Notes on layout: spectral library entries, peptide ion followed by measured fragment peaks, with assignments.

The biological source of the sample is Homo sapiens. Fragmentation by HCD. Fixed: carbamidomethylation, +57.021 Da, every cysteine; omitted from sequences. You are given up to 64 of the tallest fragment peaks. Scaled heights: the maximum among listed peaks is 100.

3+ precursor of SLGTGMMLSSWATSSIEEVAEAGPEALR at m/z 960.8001
129.103 / 4 | 130.066 / 3 | 159.092 / 6 "imm(W)" | 171.114 / 3 "LG internal" | 173.093 / 3 "AT internal" | 173.129 / 8 "a2" | 175.120 / 10 "y1" | 201.088 / 6 "AE internal" | 201.124 / 7 "b2" | 240.100 / 3
241.082 / 4 "EE-H2O internal" | 243.135 / 6 "IE internal" | 259.093 / 11 "EE internal" | 288.203 / 4 "y2" | 298.142 / 3 "PEA internal" | 330.168 / 3 "SIE internal" | 340.152 / 3 "EEV-H2O internal" | 358.162 / 3 "EEV internal" | 359.239 / 7 "y3" | 372.178 / 4 "IEE internal"
398.204 / 4 "b5-H2O" | 512.222 / 2 | 518.248 / 2 | 529.246 / 7 "b6-H2O" | 546.245 / 3 | 547.260 / 4 "b6" | 585.338 / 35 "y5" | 625.333 / 4 "y6-NH3" | 642.360 / 100 "y6" | 660.284 / 8 "b7-H2O"
662.303 / 5 | 678.296 / 4 "b7" | 713.397 / 44 "y7" | 718.329 / 3 | 731.326 / 3 | 734.366 / 3 | 740.335 / 3 | 773.370 / 10 "b8-H2O" | 791.381 / 6 "b8" | 796.877 / 3
797.379 / 3 | 824.431 / 3 "y8-H2O" | 842.440 / 38 "y8" | 860.400 / 4 "b9-H2O" | 861.400 / 4 "b9-H2O M+1" | 878.415 / 4 "b9" | 913.477 / 51 "y9" | 929.427 / 3 | 947.432 / 3 "b10-H2O" | 949.427 / 2
1012.548 / 14 "y10" | 1133.514 / 3 "b11-H2O" | 1141.591 / 10 "y11" | 1151.534 / 3 "b11" | 1204.544 / 3 "b12-H2O" | 1205.563 / 3 | 1222.561 / 4 "b12" | 1223.549 / 2 | 1270.633 / 12 "y12" | 1305.601 / 2 "b13-H2O"
1323.613 / 3 "b13" | 1461.651 / 3 | 1462.661 / 3 | 1479.680 / 4
Confidence: 0.99

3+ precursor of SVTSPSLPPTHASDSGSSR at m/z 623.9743
110.073 / 11 "imm(H)" | 120.082 / 3 | 129.104 / 29 | 130.088 / 8 | 147.114 / 11 | 159.114 / 42 "a2" | 167.083 / 7 "SP-H2O internal" | 171.078 / 10 | 175.121 / 8 "y1" | 185.094 / 7 "SP internal"
187.109 / 20 "b2" | 200.141 / 2 | 201.125 / 2 "VT internal" | 215.141 / 7 | 225.044 / 3 | 230.079 / 3 | 239.097 / 3 | 243.136 / 3 | 254.115 / 3 | 257.199 / 3
266.127 / 3 | 270.147 / 7 "b3-H2O" | 275.210 / 3 | 280.168 / 9 | 284.141 / 10 | 288.159 / 3 "b3" | 303.218 / 3 | 340.102 / 8 | 357.180 / 3 "b4-H2O" | 413.255 / 11
452.200 / 3 "y9^2+" | 493.242 / 14 "y5" | 499.250 / 3 | 499.582 / 3 | 548.647 / 3 | 551.758 / 4 | 560.385 / 4 | 575.315 / 3 | 584.293 / 2 | 585.860 / 2
590.775 / 7 "y12-H2O^2+" | 599.782 / 100 "y12^2+" | 607.239 / 3 | 619.323 / 8 | 619.810 / 3 | 647.311 / 3 "y13-H2O^2+" | 688.444 / 6 | 695.302 / 10 "y7" | 698.887 / 4 | 707.896 / 7
748.367 / 12 "y15^2+" | 766.338 / 11 "y8" | 771.956 / 3 | 802.365 / 7 | 825.504 / 11 | 858.446 / 3 | 877.399 / 6 | 949.440 / 3 | 1004.447 / 3 "y10" | 1021.464 / 3
1048.496 / 2 | 1101.507 / 14 "y11" | 1198.567 / 21 "y12" | 1199.554 / 10
Confidence: 0.99